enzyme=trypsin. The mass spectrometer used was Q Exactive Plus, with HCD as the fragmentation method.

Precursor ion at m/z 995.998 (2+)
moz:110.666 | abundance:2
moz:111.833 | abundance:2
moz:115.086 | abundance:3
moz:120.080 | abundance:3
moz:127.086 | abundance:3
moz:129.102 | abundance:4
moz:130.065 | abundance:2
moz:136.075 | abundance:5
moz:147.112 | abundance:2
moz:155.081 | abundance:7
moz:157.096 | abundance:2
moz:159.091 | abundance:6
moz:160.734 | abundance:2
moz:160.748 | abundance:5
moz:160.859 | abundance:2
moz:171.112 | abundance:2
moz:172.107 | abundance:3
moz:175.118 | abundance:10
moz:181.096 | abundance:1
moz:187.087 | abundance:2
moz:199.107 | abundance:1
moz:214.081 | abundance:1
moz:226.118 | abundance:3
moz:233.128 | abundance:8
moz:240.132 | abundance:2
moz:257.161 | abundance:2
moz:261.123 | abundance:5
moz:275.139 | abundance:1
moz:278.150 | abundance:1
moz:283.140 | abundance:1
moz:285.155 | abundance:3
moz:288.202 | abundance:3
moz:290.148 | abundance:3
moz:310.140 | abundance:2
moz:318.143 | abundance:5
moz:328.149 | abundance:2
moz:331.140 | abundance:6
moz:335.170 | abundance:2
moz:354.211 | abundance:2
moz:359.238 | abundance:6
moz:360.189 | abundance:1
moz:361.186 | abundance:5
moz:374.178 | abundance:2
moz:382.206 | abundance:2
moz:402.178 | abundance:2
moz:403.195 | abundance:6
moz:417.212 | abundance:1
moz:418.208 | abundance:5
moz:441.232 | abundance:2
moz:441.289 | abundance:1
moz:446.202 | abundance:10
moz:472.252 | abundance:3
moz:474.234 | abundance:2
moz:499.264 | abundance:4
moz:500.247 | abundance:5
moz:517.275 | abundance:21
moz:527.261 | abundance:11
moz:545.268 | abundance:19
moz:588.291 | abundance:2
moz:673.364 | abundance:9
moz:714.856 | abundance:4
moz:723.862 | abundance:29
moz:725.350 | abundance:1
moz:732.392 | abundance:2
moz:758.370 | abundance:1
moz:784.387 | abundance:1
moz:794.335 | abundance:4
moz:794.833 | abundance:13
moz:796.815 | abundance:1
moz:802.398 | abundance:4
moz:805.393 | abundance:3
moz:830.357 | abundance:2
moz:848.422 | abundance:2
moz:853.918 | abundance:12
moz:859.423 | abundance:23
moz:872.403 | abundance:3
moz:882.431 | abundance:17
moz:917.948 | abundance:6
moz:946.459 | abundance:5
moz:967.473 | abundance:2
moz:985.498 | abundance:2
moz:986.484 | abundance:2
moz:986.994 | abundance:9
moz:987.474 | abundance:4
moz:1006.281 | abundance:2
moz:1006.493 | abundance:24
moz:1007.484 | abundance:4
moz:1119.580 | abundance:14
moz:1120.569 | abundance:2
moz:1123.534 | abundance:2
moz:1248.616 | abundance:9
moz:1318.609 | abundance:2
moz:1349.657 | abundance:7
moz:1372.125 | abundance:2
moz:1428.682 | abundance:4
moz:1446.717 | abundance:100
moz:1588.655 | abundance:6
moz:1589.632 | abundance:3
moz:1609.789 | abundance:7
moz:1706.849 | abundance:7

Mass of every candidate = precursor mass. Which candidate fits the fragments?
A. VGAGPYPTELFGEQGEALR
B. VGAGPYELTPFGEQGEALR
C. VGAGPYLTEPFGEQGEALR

A, that is, VGAGPYPTELFGEQGEALR.

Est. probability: 0.99
Annotation:
immonium F: 120.080
GP-CO internal: 127.086
a(2)+: 129.102
immonium Y: 136.075
GP internal: 155.081
b(2)+: 157.096
PT-CO internal: 171.112
y(1)+: 175.118
PT-H2O internal: 181.096
PT internal: 199.107
AGP internal: 226.118
PY-CO internal: 233.128
a(4)+: 257.161
PY internal: 261.123
GAGP internal: 283.140
b(4)+: 285.155
y(2)+: 288.202
PTE-H2O internal: 310.140
GPY internal: 318.143
PTE internal: 328.149
a(5)+: 354.211
y(3)+: 359.238
b(5)+: 382.206
PTEL internal: 441.232
a(6)+: 517.275
b(6)-H2O+: 527.261
b(6)+: 545.268
y(6)+: 673.364
y(13)-H2O++: 714.856
y(13)++: 723.862
y(7)-H2O+: 784.387
y(7)+: 802.398
y(14)++: 805.393
y(15)++: 853.918
y(8)+: 859.423
b(9)+: 872.403
y(16)++: 882.431
y(17)++: 917.948
y(18)++: 946.459
b(10)+: 985.498
prec-H2O++: 986.994
prec-NH3++: 987.474
y(9)+: 1006.493
y(10)+: 1119.580
y(11)+: 1248.616
y(12)+: 1349.657
b(14)-H2O+: 1428.682
y(14)+: 1609.789
y(15)+: 1706.849